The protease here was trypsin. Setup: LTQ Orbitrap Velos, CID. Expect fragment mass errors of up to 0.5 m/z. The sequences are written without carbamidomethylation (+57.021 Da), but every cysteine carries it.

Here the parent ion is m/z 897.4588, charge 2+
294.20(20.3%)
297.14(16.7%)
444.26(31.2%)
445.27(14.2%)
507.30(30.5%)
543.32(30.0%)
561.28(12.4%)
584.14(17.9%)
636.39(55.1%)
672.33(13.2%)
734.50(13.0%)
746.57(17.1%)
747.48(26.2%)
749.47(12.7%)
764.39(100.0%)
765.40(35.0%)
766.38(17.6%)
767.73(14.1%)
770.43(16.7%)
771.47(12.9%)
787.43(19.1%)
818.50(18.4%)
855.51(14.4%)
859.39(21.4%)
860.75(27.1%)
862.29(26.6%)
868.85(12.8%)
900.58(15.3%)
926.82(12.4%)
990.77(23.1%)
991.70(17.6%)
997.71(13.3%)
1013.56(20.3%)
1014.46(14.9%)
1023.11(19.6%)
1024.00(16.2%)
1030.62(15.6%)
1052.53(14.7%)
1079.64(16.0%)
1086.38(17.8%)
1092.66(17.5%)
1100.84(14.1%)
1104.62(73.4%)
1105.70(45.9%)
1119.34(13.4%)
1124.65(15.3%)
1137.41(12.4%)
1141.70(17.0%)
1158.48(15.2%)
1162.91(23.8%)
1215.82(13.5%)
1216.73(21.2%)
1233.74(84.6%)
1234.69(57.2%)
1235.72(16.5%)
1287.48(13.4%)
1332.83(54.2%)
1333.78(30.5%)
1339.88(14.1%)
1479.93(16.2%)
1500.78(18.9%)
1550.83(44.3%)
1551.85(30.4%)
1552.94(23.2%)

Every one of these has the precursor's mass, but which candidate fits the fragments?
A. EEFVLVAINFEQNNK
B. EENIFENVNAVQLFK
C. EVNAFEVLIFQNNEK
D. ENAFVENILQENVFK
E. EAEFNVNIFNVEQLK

Selected: D, ENAFVENILQENVFK.

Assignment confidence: very strong, 99%
Peak assignments: 294.20 -> y2, 297.14 -> b3-H2O, 444.26 -> b4-H2O, 507.30 -> y4, 543.32 -> b5-H2O, 561.28 -> b5, 636.39 -> y5, 672.33 -> b6-H2O, 764.39 -> y6, 765.40 -> y6 isotope, 787.43 -> b7-NH3, 1013.56 -> b9-NH3, 1014.46 -> b9-NH3 isotope, 1030.62 -> b9, 1104.62 -> y9, 1105.70 -> y9 isotope, 1158.48 -> b10, 1233.74 -> y10, 1234.69 -> y10 isotope, 1332.83 -> y11, 1333.78 -> y11 isotope, 1479.93 -> y12, 1500.78 -> b13, 1550.83 -> y13, 1551.85 -> y13 isotope